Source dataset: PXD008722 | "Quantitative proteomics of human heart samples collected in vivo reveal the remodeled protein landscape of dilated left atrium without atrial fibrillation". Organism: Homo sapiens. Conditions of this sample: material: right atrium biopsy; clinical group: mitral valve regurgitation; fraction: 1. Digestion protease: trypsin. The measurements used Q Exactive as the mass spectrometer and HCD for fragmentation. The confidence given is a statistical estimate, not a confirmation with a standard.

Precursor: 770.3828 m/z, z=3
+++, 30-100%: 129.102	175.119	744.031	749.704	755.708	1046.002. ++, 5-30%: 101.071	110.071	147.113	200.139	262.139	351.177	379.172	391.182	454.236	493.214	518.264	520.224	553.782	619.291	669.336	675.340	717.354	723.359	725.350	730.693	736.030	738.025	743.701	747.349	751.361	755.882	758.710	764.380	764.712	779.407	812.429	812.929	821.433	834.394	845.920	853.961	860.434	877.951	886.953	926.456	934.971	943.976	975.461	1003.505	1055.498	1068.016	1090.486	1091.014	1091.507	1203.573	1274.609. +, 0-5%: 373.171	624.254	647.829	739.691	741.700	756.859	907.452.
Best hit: KALQ(+0.98)EAHQQALDDLQVEEDK (prob. 0.95)
Elemental formula: C97H157N27O38
Calculated mass: 2308.1183 Da
Precursor error: +3.6 ppm
Intensity explained: 38%
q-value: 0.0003
From protein: Myosin-6 (MYH6, P13533)
Position in protein: 999-1018
Species: Homo sapiens
Stretches of unproven order: L3-A6
Identified fragments: 101.071 is Imm-Q, 110.071 is Imm-H, 129.102 is y1-H2O, 147.113 is y1, 200.139 is b2, 262.139 is y2, 373.171 is y3-H2O, 391.182 is y3, 454.236 is b8^2+, 518.264 is b9^2+, 520.224 is y4, 553.782 is b10^2+, 619.291 is y5, 725.350 is b13^2+, 747.349 is y6, 756.859 is y13-H2O^2+, 764.380 is prec-H2O^3+, 764.712 is prec-H2O^3+ 13C, 779.407 is b7, 834.394 is y14^2+, 845.920 is b15^2+, 860.434 is y7, 975.461 is y8, 1055.498 is y18^2+, 1090.486 is y9, 1091.014 is y19^2+, 1091.507 is y19^2+ 13C, 1203.573 is y10, 1274.609 is y11